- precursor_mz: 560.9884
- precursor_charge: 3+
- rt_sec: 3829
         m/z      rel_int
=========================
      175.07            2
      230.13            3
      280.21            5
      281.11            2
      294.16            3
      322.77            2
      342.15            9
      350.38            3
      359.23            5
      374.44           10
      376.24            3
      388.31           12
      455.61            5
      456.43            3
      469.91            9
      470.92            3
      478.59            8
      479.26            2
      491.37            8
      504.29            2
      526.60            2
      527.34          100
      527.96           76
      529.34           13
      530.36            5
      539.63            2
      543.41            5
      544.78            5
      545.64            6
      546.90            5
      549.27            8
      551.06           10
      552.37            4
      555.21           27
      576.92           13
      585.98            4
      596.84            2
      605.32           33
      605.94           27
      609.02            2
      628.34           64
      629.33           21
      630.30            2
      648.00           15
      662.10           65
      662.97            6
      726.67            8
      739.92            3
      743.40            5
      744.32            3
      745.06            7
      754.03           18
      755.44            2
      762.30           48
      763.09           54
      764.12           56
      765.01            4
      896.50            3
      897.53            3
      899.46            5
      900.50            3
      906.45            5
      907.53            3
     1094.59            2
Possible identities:
1. [+229.1629]-K[+229.1629]GMYDVGLPSR - 0.99
Formula: C69[13C]8H127N17[15N]2O20S
Theoretical neutral mass: 1679.9435 Da
Error: -0.1 ppm
Share of listed intensity explained: 49%
Backbone bonds with an ion: 9 of 10
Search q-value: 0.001
Organism: Homo sapiens
Labelled peaks: 175.07: y1; 322.77: b2++; 342.15: y3-NH3; 359.23: y3; 388.31: b3++; 469.91: b4++; 527.34: b5++; 529.34: y5; 530.36: y5 isotope; 555.21: p-H2O+++; 576.92: b6++; 605.32: b7++; 628.34: y6; 629.33: y6 isotope; 662.10: b8++; 743.40: y7; 754.03: b10++; 906.45: y8; 907.53: y8 isotope; 1094.59: y10

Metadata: Sample from Homo sapiens. Sample conditions: fraction: 18. Proteins were cut into peptides with trypsin. Instrument used: Orbitrap Fusion Lumos. Fragmentation used: CID. The fragment scans are low resolution (about ±0.5 m/z).